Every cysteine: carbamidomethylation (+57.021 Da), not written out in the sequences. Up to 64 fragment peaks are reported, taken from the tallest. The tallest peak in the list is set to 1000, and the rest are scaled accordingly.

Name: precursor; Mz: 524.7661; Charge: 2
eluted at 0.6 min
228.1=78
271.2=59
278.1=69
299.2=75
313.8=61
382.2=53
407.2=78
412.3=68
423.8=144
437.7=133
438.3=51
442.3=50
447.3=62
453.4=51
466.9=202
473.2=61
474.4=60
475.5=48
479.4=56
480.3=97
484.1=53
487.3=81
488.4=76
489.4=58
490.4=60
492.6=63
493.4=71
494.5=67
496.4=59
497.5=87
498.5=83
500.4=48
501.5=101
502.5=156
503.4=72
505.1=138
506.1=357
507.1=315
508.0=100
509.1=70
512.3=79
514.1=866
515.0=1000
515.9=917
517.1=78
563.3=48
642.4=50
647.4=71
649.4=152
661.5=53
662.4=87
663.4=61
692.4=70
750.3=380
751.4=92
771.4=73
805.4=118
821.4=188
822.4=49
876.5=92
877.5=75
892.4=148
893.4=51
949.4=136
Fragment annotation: y2+ +MK 278.1, y3+ +E 407.2, y4+ +V 506.1, y5+ +E(me) 649.4, y6+ +T 750.3, y7+ +A 821.4, y8+ +A 892.4, y9+ +G 949.4, b3+ +VGA 228.1, b4+ +A 299.2, b7+ +TE(me)V 642.4, b8+ +E 771.4, y8-H2O++ 437.7, b5-H2O+ 382.2, a4+ 271.2, y6+ isotope 751.4, y7+ isotope 822.4, y8+ isotope 893.4
Top hit: VGAATE(me)VEMK
P(correct): 0.90
Formula: C44H77N11O16S
Explained intensity: 26%
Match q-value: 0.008
Observed mass: 1047.518 Da
Order not shown by the fragments: M9-K10

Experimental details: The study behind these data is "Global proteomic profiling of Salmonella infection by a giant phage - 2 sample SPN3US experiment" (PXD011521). Enzyme used for proteolysis: trypsin. Data acquired on LTQ Orbitrap Velos. The fragment scans are low resolution (about ±0.5 m/z).